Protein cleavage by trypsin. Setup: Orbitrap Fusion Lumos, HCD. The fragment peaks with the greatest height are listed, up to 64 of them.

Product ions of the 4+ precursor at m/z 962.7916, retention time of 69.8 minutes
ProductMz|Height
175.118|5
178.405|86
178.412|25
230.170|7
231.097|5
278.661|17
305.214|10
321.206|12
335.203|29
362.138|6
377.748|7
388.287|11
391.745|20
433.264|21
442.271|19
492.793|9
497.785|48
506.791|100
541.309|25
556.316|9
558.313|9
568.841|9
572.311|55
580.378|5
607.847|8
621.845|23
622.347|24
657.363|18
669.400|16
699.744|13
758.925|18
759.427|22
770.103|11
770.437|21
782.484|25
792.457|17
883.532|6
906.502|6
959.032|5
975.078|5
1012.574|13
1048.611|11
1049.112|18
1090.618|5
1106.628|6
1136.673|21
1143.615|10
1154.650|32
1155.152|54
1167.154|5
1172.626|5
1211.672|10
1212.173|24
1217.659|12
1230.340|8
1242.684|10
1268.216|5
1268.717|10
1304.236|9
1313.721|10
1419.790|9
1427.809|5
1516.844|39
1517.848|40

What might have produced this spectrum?
[TMTpro]-HNLITEMVALNPDFK[TMTpro]PPADYK[TMTpro]PPATR [99%]

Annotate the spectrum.
y1+ +R (175.12), y5+ (541.31), y7+ +YK[TMTpro] (1136.67), y7++ (568.84), y10+ +PAD (1419.79), y11+ +P (1516.84), y11++ (758.93), y12++ +K[TMTpro] (975.08), y13++ +F (1048.61), y15++ +PD (1154.65), y15+++ (770.10), y16++ +N (1211.67), y17++ +L (1268.22), b1+ +[TMTpro]-H (442.27), b2+ +N (556.32), b2++ (278.66), b3+ +L (669.40), b3++ (335.20), b4+ +I (782.48), b4++ (391.75), b5+ +T (883.53), b6+ +E (1012.57), b6++ (506.79), b7+ +M (1143.62), b7++ (572.31), b8+ +V (1242.68), b8++ (621.85), b9+ +A (1313.72), b9++ (657.36), b5-H2O++ (433.26), b6-H2O++ (497.79), internal-TE (231.10), internal-TEM (362.14), internal-FK[TMTpro] (580.38), internal-PDFK[TMTpro] (792.46), whole tag (305.21), b8++ isotope (622.35), y11++ isotope (759.43), y15+++ isotope (770.44), y13++ isotope (1049.11), y15++ isotope (1155.15), y16++ isotope (1212.17), y17++ isotope (1268.72), y11+ isotope (1517.85)

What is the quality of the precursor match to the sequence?
The computed m/z is 962.7892; the error is therefore +2.5 ppm.

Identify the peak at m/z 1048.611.
m/z 1048.611 is identified as y13++, representing the last 13 residues (FKPPADYKPPATR), charge 2+.

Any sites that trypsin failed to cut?
No missed sites.

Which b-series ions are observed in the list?
b1, b2, b3, b4, b5, b6, b7, b8 and b9.